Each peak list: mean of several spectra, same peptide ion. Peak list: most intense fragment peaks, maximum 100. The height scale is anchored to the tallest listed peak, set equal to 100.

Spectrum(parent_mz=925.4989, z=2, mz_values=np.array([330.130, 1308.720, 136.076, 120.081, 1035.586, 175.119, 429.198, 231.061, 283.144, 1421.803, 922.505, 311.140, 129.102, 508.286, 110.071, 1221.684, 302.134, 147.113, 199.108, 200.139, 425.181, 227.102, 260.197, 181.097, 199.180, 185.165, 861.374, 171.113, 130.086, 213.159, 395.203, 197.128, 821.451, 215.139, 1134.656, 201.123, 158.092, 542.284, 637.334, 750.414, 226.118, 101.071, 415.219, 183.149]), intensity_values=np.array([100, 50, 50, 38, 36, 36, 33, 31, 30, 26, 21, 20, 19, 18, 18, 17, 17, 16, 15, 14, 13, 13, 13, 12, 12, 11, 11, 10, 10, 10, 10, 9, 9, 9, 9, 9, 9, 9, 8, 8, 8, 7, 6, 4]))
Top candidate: DDVVISSVITALELGYR (99%)
PTMs: none
Matched intensity: 67%
Order not shown by the fragments: G15-Y16
Identified fragments:
ion	m/z
b3+	330.130
y12+	1308.720
imm. Y	136.076
y9+	1035.586
y1+	175.119
b4+	429.198
b2+	231.061
y13+	1421.803
y8+	922.505
y4+	508.286
y11+	1221.684
a3+	302.134
int. VI-CO	185.165
int. LG	171.113
int. VI	213.159
y3+	395.203
int. IT-H2O	197.128
y7+	821.451
int. IT	215.139
y10+	1134.656
int. IS	201.123
y1-NH3+	158.092
b5+	542.284
y5+	637.334
y6+	750.414
int. TALE	415.219

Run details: The biological material was derived from Escherichia coli. How were the ions fragmented? By HCD.